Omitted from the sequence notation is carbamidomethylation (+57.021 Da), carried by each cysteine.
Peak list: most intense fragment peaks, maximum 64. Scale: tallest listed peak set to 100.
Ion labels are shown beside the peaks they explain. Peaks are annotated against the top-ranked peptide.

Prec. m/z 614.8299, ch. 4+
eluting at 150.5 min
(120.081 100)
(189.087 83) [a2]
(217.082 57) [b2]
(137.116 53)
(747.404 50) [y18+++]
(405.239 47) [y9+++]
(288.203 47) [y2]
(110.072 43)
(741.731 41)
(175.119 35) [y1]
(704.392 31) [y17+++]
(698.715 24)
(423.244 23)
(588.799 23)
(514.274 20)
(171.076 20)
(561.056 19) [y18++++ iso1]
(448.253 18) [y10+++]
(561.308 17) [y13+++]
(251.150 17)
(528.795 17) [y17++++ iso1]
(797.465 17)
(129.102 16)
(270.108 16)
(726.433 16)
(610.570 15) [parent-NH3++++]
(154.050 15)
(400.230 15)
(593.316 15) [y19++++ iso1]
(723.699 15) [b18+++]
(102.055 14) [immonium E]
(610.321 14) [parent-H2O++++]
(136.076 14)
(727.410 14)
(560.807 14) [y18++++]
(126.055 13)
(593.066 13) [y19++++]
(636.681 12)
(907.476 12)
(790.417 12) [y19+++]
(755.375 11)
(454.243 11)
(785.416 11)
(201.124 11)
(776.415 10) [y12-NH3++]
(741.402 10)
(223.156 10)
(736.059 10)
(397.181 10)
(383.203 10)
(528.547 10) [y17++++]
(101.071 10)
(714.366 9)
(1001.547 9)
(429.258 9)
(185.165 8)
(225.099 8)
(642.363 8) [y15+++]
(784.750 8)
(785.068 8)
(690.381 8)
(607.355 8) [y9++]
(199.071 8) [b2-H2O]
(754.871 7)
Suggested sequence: SEESVSRLPEEIRRLEEELR (90%)
Monoisotopic mass: 2455.2667 Da
Error: +9.7 ppm
Intensity explained: 45%
Protein's organism: Homo sapiens
Order taken from the database: S4-V5, S6-R7, L8-E10, I12-E18

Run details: The sample is from Homo sapiens. Recorded for this sample: material: breast tumour tissue (FFPE) spiked with super-SILAC mix. Proteins were cut into peptides with trypsin. Fragmentation method: HCD.